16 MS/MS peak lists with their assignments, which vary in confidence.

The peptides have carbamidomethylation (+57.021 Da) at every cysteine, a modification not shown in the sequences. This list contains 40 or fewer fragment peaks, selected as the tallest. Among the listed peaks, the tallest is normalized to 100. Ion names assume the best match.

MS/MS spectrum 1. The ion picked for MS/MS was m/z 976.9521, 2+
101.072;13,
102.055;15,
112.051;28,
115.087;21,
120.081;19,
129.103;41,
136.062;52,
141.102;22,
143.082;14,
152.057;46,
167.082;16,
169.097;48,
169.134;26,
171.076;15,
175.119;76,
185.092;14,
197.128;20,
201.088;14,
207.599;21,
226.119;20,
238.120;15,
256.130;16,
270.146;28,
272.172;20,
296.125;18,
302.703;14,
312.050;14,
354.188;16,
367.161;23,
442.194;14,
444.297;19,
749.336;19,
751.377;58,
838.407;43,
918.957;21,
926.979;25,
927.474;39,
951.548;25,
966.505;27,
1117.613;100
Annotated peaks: 175.119 = y1 | 751.377 = y7 | 838.407 = y8 | 270.146 = b3-H3PO4 | 966.505 = y9 | 120.081 = F immonium
Candidate: S[Phospho]SLTSGSSSIKSPGFSTSR
Assignment confidence: very low, 25%
Lower-ranked matches: SSLTSGSSS[Phospho]IKSPGFSTSR, very low, 20%; SSLTSGSS[Phospho]SIKSPGFSTSR, very low, 15%; SSLT[Phospho]SGSSSIKSPGFSTSR, very low, 10%
Precursor neutral mass: 1951.890 Da

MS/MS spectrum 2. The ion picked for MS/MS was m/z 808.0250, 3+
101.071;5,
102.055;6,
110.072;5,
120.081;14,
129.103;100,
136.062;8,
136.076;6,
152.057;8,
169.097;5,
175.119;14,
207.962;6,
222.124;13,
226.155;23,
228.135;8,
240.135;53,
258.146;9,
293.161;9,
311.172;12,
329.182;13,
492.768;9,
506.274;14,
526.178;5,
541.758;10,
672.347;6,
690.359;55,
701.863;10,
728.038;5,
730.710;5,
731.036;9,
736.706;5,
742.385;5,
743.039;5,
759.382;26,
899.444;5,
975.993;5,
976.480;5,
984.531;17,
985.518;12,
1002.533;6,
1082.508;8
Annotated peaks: 690.359 = y6 | 240.135 = b2-H2O | 759.382 = y7-H3PO4 | 226.155 = int KP | 984.531 = y9-H3PO4 | 175.119 = y1 | 120.081 = F immonium | 506.274 = y4 | 329.182 = b3 | 311.172 = b3-H2O | 541.758 = y9++ | 258.146 = b2 | 492.768 = y9-H3PO4++ | 1082.508 = y9 | 672.347 = y6-H2O | 102.055 = a1
Candidate: EKATS[Phospho]DEEIEKPKS[Phospho]PSPFSR
Assignment confidence: low, 60%
Lower-ranked matches: EKAT[Phospho]SDEEIEKPKS[Phospho]PSPFSR, very low, 30%
Protein match: PH domain-containing protein (NCU00935, Q7SFB2)
Taxon: Neurospora crassa
Precursor neutral mass: 2421.053 Da

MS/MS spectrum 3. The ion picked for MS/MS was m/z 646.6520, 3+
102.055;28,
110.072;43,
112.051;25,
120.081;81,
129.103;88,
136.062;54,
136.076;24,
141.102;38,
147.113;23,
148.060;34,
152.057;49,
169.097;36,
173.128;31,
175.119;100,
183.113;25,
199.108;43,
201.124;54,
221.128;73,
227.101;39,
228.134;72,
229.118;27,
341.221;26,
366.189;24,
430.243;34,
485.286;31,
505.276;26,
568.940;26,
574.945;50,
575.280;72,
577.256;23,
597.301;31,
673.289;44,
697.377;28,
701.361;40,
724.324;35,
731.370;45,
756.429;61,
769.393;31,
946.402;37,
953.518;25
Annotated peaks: 175.119 = y1 | 756.429 = y7 | 430.243 = y4 | 769.393 = b8-NH3 | 953.518 = y10-H3PO4
Candidate: RTSAVPSSTGAS[Phospho]PTKPSAR
Assignment confidence: low, 55%
Precursor neutral mass: 1936.934 Da

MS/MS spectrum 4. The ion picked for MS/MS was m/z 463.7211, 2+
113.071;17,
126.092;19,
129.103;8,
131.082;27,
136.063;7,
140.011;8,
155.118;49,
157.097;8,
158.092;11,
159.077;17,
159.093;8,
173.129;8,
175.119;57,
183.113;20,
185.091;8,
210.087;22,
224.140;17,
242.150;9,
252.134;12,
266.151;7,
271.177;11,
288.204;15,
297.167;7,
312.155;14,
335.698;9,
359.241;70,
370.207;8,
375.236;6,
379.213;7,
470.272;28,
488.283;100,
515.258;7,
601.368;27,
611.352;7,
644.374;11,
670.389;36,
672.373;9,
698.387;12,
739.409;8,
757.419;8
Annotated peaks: 488.283 = y4 | 359.241 = y3 | 175.119 = y1 | 670.389 = y6-H3PO4 | 470.272 = y4-H2O | 601.368 = y5 | 131.082 = a2 | 159.077 = b2 | 288.204 = y2 | 271.177 = y2-NH3 | 158.092 = y1-NH3 | 335.698 = y6-H3PO4++ | 757.419 = y7-H3PO4 | 379.213 = y7-H3PO4++
Candidate: ASS[Phospho]LEALR
Assignment confidence: very high, 99%
Calculated mass: 925.4270 Da
Bond coverage: 6 of 7
Protein match: RNA helicase HEL117 (NCU04776, Q7S633)
Taxon: Neurospora crassa
Precursor neutral mass: 925.428 Da

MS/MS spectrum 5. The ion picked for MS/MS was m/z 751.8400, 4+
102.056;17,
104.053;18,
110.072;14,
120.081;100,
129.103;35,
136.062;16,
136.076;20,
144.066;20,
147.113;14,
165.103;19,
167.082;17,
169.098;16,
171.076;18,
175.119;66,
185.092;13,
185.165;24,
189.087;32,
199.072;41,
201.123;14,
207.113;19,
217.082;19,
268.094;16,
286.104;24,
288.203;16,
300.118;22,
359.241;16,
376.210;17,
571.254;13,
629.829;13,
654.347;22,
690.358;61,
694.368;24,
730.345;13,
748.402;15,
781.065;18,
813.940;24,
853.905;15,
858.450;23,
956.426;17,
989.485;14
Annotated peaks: 120.081 = F immonium | 175.119 = y1 | 199.072 = b2-H2O | 189.087 = a2 | 813.940 = y15++ | 286.104 = b3-H2O | 654.347 = y6 | 217.082 = b2 | 104.053 = M immonium | 376.210 = y7++
Candidate: DTSFDGPAS[Phospho]PRS[Phospho]PMSRPPPLPPTSPPR
Assignment confidence: very low, 35%
Lower-ranked matches: DTS[Phospho]FDGPASPRS[Phospho]PMSRPPPLPPTSPPR, very low, 10%; DTS[Phospho]FDGPAS[Phospho]PRSPMSRPPPLPPTSPPR, very low, 5%
Precursor neutral mass: 3003.331 Da

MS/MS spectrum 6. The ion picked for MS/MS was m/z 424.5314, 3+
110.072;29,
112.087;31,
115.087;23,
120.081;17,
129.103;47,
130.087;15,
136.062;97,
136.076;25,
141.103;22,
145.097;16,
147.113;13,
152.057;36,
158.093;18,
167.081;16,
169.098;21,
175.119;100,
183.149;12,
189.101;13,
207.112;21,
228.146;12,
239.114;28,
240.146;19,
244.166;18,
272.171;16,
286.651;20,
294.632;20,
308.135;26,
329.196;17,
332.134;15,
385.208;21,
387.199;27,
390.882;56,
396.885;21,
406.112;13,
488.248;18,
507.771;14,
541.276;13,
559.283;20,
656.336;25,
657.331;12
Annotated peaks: 175.119 = y1 | 112.087 = R-NH3 immonium | 110.072 = H immonium | 239.114 = b2 | 387.199 = y3 | 308.135 = b3-H3PO4 | 656.336 = y6 | 559.283 = y5 | 488.248 = y4 | 158.093 = y1-NH3 | 406.112 = b3 | 541.276 = y5-H2O
Candidate: THS[Phospho]PIPATPDR
Assignment confidence: very high, 98%
Calculated mass: 1270.5707 Da
Bond coverage: 7 of 10
Protein match: von Willebrand RING finger domain-containing protein (NCU07565, Q7S1Y8)
Taxon: Neurospora crassa
Precursor neutral mass: 1270.572 Da

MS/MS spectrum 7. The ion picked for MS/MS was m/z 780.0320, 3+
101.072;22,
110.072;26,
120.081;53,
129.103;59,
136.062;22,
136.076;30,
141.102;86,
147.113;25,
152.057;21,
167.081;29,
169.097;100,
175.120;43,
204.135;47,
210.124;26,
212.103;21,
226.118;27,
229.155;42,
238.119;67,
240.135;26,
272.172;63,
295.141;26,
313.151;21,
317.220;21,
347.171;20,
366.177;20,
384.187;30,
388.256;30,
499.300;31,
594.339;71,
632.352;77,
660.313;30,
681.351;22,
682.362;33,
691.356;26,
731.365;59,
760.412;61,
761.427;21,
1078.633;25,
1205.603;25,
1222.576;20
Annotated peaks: 169.097 = b2 | 141.102 = a2 | 594.339 = y5 | 272.172 = y2 | 760.412 = y7-H3PO4 | 175.120 = y1 | 136.076 = Y immonium | 240.135 = b3 | 110.072 = H immonium | 1205.603 = y12-H3PO4 | 101.072 = Q immonium | 212.103 = int PGG
Candidate: APAPYGQHNVPGGYAPS[Phospho]PPQPR
Assignment confidence: high, 90%
Calculated mass: 2337.0692 Da
Bond coverage: 5 of 21
Protein match: Uncharacterized protein (NCU02272, Q7S594)
Taxon: Neurospora crassa
Precursor neutral mass: 2337.074 Da

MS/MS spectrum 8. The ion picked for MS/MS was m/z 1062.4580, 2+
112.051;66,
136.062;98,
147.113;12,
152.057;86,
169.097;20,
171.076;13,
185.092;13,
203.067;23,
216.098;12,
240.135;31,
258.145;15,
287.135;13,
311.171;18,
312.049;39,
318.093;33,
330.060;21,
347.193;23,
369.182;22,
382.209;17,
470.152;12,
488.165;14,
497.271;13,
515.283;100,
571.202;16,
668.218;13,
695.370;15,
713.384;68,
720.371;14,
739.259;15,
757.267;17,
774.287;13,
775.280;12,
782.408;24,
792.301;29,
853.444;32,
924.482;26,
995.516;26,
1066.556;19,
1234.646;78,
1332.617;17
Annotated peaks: 515.283 = y5 | 1234.646 = y14-H3PO4 | 713.384 = y7 | 318.093 = b3 | 853.444 = y9-H3PO4 | 240.135 = int APA | 792.301 = b8 | 995.516 = y11-H3PO4 | 924.482 = y10-H3PO4 | 782.408 = y8-H3PO4 | 203.067 = b2 | 347.193 = y3 | 169.097 = int AP | 1066.556 = y12-H3PO4 | 311.171 = int APAA | 1332.617 = y14 | 382.209 = int PAAAA | 258.145 = y2-H2O | 695.370 = y7-H2O | 488.165 = b5-H2O | 287.135 = int TNA | 497.271 = y5-H2O | 774.287 = b8-H2O | 216.098 = int TN | 147.113 = y1 | 775.280 = b8-NH3
Candidate: SDDSTTNAPAAAAAS[Phospho]PTPAAEK
Assignment confidence: very high, 98%
Calculated mass: 2122.9056 Da
Bond coverage: 7 of 21
Protein match: PWWP domain-containing protein (crf4-3, Q7SH45)
Taxon: Neurospora crassa
Precursor neutral mass: 2122.901 Da

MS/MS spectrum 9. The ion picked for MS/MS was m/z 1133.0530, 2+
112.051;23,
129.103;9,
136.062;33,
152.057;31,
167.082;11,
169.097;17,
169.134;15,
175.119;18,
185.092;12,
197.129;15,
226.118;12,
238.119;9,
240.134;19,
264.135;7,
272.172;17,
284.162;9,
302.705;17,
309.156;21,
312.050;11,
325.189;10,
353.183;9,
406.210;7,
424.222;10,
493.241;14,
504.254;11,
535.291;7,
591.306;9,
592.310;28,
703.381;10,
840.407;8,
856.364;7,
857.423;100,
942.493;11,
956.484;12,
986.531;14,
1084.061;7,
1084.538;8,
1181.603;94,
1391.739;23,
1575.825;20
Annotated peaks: 857.423 = y8 | 1181.603 = y11 | 592.310 = b7-H3PO4 | 1391.739 = y13 | 1575.825 = y15 | 240.134 = int PAA | 175.119 = y1 | 169.097 = int PA | 169.134 = a2 | 197.129 = b2 | 986.531 = b11-H3PO4 | 226.118 = int PQ | 185.092 = int PS | 956.484 = y9 | 942.493 = y19-H3PO4++ | 504.254 = y5 | 167.082 = int PS-H2O | 424.222 = int PSPAA | 325.189 = int PQV | 284.162 = b3 | 353.183 = int PSPA | 591.306 = y11++ | 856.364 = b9-H2O | 1084.061 = parent-H3PO4++
Candidate: VPSPAAS[Phospho]PSPIPQVPQQSGGQR
Assignment confidence: high, 90%
Calculated mass: 2264.0951 Da
Bond coverage: 9 of 21
Protein match: MIF4G domain-containing protein (NCU07868, U9WGE0)
Taxon: Neurospora crassa
Precursor neutral mass: 2264.091 Da

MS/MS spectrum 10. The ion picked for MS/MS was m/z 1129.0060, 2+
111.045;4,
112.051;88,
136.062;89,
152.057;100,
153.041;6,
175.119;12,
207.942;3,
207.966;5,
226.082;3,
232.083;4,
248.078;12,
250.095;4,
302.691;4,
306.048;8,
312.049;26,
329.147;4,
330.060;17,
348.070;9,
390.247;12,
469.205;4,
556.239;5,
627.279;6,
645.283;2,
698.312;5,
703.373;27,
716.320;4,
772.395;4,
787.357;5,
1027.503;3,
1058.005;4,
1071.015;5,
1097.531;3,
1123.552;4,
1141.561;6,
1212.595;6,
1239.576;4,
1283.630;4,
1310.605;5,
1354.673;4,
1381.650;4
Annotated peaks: 703.373 = y6 | 390.247 = y3 | 175.119 = y1 | 1141.561 = y12-H3PO4 | 1212.595 = y13-H3PO4 | 787.357 = b10-H2O | 1283.630 = y14-H3PO4 | 329.147 = b4-H2O | 1354.673 = y15-H3PO4 | 716.320 = b9-H2O | 772.395 = y7-H3PO4 | 1027.503 = y10-H3PO4 | 645.283 = b8-H2O
Candidate: ASSTTGSAAAAAAGGGPTS[Phospho]PSESKR
Assignment confidence: high, 85%
Calculated mass: 2256.0019 Da
Bond coverage: 3 of 24
Protein match: DNA polymerase epsilon subunit D (NCU03073, Q7SDT7)
Taxon: Neurospora crassa
Precursor neutral mass: 2255.997 Da

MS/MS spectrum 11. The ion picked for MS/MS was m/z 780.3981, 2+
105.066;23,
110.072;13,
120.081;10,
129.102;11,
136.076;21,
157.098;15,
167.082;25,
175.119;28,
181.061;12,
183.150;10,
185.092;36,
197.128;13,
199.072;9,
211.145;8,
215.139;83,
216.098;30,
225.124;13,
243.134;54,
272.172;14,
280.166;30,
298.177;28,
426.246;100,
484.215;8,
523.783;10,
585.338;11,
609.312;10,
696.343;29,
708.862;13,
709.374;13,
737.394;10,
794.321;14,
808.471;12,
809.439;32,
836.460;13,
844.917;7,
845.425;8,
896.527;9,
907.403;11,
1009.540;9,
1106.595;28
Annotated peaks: 426.246 = y4 | 215.139 = a2 | 243.134 = b2 | 185.092 = int PS | 280.166 = int LPS-H2O | 696.343 = y7-H3PO4 | 298.177 = int LPS | 1106.595 = y11-H3PO4 | 175.119 = y1 | 167.082 = int PS-H2O | 157.098 = int PS-CO | 794.321 = y7 | 225.124 = b2-H2O | 907.403 = y8 | 183.150 = int LP-CO | 609.312 = y6-H3PO4 | 1009.540 = y10-H3PO4 | 211.145 = int LP
Candidate: EILPSILSNS[Phospho]PPGR
Assignment confidence: high, 95%
Calculated mass: 1558.7756 Da
Bond coverage: 5 of 13
Protein match: Transcription factor RfeD (NCU02739, Q7SGB0)
Taxon: Neurospora crassa
Precursor neutral mass: 1558.782 Da

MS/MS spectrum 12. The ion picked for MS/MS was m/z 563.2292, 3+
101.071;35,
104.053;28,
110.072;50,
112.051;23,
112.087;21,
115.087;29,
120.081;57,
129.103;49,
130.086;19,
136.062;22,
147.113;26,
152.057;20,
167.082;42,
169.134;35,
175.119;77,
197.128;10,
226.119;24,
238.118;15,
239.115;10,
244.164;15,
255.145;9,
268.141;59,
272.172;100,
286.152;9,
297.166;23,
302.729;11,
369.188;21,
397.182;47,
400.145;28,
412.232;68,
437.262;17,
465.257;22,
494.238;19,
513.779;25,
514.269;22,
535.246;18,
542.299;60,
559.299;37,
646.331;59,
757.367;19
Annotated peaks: 272.172 = y2 | 175.119 = y1 | 412.232 = y4-H3PO4 | 646.331 = y6-H3PO4 | 120.081 = F immonium | 110.072 = H immonium | 559.299 = y5-H3PO4 | 101.071 = Q immonium | 104.053 = M immonium | 400.145 = b3 | 112.087 = R-NH3 immonium | 255.145 = y2-NH3
Candidate: MMHSNSQQSFAS[Phospho]PR
Assignment confidence: high, 90%
Calculated mass: 1686.6644 Da
Bond coverage: 3 of 13
Protein match: LsmAD domain-containing protein (NCU05400, Q1K8R9)
Taxon: Neurospora crassa
Precursor neutral mass: 1686.666 Da

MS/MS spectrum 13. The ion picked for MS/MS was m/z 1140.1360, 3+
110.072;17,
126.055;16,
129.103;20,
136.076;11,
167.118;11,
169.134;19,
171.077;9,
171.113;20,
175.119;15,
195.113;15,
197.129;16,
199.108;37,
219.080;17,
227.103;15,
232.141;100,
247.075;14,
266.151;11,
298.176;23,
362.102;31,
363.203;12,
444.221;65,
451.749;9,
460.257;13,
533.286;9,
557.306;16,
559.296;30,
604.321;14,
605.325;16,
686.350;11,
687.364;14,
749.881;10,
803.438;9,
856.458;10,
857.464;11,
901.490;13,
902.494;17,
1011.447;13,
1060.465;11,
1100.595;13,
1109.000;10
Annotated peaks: 559.296 = y5 | 175.119 = y1 | 749.881 = y13++
Candidate: LKDES[Phospho]DWEEPES[Phospho]EGEPEVDEELKGAQQR
Assignment confidence: low, 60%
Precursor neutral mass: 3417.386 Da

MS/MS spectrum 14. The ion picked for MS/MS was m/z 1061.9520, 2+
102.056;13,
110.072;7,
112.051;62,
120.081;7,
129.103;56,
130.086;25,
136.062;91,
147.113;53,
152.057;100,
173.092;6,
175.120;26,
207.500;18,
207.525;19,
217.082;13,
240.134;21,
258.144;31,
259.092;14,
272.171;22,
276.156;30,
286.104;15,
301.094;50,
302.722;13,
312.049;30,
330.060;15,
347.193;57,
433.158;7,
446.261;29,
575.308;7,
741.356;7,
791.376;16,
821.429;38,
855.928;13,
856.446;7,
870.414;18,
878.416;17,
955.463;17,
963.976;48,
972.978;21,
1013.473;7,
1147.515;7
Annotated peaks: 347.193 = y3 | 129.103 = y1-H2O | 147.113 = y1 | 821.429 = y15-H3PO4++ | 258.144 = y2-H2O | 276.156 = y2 | 446.261 = y4 | 130.086 = y1-NH3 | 870.414 = y15++ | 878.416 = y8 | 791.376 = y7 | 286.104 = b3-H3PO4 | 217.082 = b2 | 102.056 = E immonium | 1147.515 = b10-H3PO4 | 433.158 = int SSEE | 575.308 = y5
Candidate: TDS[Phospho]PRNST[Phospho]ILSSEEVAEK
Assignment confidence: low, 55%
Lower-ranked matches: TDS[Phospho]PRNS[Phospho]TILSSEEVAEK, low, 40%
Protein match: Serine/threonine-protein phosphatase (pzl-1, V5IQF0)
Taxon: Neurospora crassa
Precursor neutral mass: 2121.889 Da

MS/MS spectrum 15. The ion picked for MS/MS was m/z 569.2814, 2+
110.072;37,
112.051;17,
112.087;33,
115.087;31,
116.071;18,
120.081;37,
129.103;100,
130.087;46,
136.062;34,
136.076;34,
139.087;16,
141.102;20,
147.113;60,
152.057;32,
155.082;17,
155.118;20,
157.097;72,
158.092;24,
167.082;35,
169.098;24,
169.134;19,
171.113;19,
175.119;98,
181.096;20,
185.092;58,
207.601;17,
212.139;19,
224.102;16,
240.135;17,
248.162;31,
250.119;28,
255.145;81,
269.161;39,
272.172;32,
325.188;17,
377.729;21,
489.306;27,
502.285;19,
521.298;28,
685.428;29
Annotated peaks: 129.103 = y1-H2O | 157.097 = a2 | 147.113 = y1 | 185.092 = b2 | 130.087 = y1-NH3 | 167.082 = b2-H2O | 248.162 = y2 | 685.428 = y7 | 489.306 = y5 | 377.729 = y8-H3PO4++ | 325.188 = int PVGA
Candidate: SPTS[Phospho]PVGALTK
Assignment confidence: high, 90%
Lower-ranked matches: S[Phospho]PTSPVGALTK, very low, 5%
Calculated mass: 1136.5479 Da
Bond coverage: 5 of 10
Protein match: NIF domain-containing protein (NCU08948, V5IMU7)
Taxon: Neurospora crassa
Precursor neutral mass: 1136.548 Da

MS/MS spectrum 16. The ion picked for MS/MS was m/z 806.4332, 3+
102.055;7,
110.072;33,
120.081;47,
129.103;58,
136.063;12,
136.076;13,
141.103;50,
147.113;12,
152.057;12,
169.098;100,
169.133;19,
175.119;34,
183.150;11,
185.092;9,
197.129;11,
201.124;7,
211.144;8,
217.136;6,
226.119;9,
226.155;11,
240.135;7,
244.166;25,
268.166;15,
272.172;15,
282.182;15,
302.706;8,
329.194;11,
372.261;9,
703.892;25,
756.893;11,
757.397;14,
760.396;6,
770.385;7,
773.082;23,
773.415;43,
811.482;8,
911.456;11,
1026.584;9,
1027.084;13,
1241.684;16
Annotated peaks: 169.098 = b2 | 129.103 = y1-H2O | 141.103 = a2 | 110.072 = H immonium | 244.166 = y2 | 1241.684 = y12 | 282.182 = int PAL | 268.166 = b3 | 1027.084 = y20-H3PO4++ 13C | 147.113 = y1 | 226.155 = y2-H2O | 1026.584 = y20-H3PO4++ | 372.261 = y3 | 102.055 = E immonium
Candidate: APVPALLS[Phospho]PLHPSLLAGESDKPK
Assignment confidence: high, 85%
Calculated mass: 2416.2767 Da
Bond coverage: 6 of 22
Protein match: Uncharacterized protein (NCU06851, Q1K8K3)
Taxon: Neurospora crassa
Precursor neutral mass: 2416.278 Da

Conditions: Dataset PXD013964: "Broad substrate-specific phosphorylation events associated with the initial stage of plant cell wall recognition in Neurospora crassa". The biological material was derived from Neurospora crassa. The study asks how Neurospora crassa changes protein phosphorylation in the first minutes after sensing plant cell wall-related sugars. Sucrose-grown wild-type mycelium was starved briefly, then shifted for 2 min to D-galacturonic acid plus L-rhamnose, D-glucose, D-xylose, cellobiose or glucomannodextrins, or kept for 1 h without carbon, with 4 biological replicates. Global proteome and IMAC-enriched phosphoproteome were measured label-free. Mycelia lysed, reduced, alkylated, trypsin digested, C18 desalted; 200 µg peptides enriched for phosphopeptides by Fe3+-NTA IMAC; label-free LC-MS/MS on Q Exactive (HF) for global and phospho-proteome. The sample was digested using trypsin.